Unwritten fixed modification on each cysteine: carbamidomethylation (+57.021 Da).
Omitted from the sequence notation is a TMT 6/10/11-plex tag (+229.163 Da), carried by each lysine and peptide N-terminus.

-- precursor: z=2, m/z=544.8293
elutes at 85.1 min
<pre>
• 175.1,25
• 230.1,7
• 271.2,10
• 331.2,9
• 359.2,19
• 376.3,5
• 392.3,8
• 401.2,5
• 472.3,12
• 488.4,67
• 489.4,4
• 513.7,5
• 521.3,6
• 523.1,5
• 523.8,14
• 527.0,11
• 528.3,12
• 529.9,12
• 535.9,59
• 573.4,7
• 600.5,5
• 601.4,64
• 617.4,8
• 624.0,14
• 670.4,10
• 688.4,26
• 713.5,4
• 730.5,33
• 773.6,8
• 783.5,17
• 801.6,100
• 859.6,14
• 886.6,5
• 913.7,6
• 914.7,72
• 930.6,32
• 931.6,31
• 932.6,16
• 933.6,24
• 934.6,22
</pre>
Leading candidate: EELSLLR (good); ELEISLR (speculative)
Elemental formula: C45[13C]4H86N11[15N]O15; Calculated monoisotopic mass: 1087.6440 Da; Mass error: +0.0 ppm; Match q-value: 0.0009
Peak labels (top candidate):
m/z 801.6: b5
m/z 914.7: b6
m/z 488.4: y4
m/z 601.4: b3 or y5
m/z 535.9: prec-H2O^2+
m/z 730.5: y6
m/z 688.4: b4
m/z 175.1: y1
m/z 359.2: b1
m/z 783.5: b5-H2O
m/z 271.2: y2-NH3
m/z 670.4: b4-H2O
m/z 331.2: a1
m/z 773.6: a5
m/z 573.4: a3
m/z 401.2: y3
m/z 886.6: a6
m/z 489.4: y4 13C
m/z 713.5: y6-NH3

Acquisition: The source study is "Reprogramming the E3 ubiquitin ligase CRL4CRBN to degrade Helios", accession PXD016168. Source organism: Homo sapiens. Sample conditions: run type: fraction series; strain: Jurkat; material: cells; health: T-cell acute lymphoblastic leukemia cell line; time: 4 hours; tmt channels: vehicle (DMSO) x3, ALV1 1 µM, ALV2 1 µM; fraction: 17. Proteolytic enzyme: trypsin. These are CID spectra acquired on Orbitrap Fusion Lumos. Low-resolution MS/MS; allow 0.5 m/z on fragment masses.